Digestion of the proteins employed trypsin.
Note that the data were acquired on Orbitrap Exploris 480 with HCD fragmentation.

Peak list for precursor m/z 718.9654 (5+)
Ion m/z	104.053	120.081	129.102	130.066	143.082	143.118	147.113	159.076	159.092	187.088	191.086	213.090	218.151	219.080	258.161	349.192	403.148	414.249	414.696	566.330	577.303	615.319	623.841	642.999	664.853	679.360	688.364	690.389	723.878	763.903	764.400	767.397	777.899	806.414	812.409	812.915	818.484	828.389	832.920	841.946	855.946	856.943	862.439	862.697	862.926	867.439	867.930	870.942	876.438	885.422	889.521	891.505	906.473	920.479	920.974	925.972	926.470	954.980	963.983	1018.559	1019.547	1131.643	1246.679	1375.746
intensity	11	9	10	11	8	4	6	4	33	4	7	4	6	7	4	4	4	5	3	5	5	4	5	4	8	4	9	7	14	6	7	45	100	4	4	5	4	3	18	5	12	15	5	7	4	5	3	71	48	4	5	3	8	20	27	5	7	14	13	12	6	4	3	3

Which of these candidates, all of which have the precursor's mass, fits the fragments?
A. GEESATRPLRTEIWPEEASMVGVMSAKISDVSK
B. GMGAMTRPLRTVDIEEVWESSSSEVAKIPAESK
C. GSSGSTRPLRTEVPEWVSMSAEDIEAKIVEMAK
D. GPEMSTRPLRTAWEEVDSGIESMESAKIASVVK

C, GSSGSTRPLRTEVPEWVSMSAEDIEAKIVEMAK. Ion types: b and y; matched: 5 for A, 3 for B, 25 for C and 1 for D.

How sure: almost certain
Fragment ions: 104.053: imm M, 129.102: y1-H2O, 147.113: y1, 159.076: internal SA, 159.092: imm W, 191.086: internal SM-CO, 218.151: y2, 219.080: internal SM, 349.192: y3, 403.148: internal SAED, 566.330: y10(2+), 577.303: y5, 615.319: b12(2+), 623.841: y11(2+), 642.999: b18(3+), 664.853: b13(2+), 679.360: y12-H2O(2+), 688.364: y12(2+), 690.389: y6, 723.878: y13(2+), 767.397: y14(2+), 777.899: b15(2+), 818.484: y7, 832.920: y15(2+), 867.439: y16-H2O(2+), 867.930: y16-NH3(2+), 870.942: b16(2+), 876.438: y16(2+), 889.521: y8, 920.479: b17(2+), 920.974: b17(2+) M+1, 925.972: y17(2+), 926.470: y17(2+) M+1, 954.980: b18-H2O(2+), 963.983: b18(2+), 1018.559: y9, 1131.643: y10, 1246.679: y11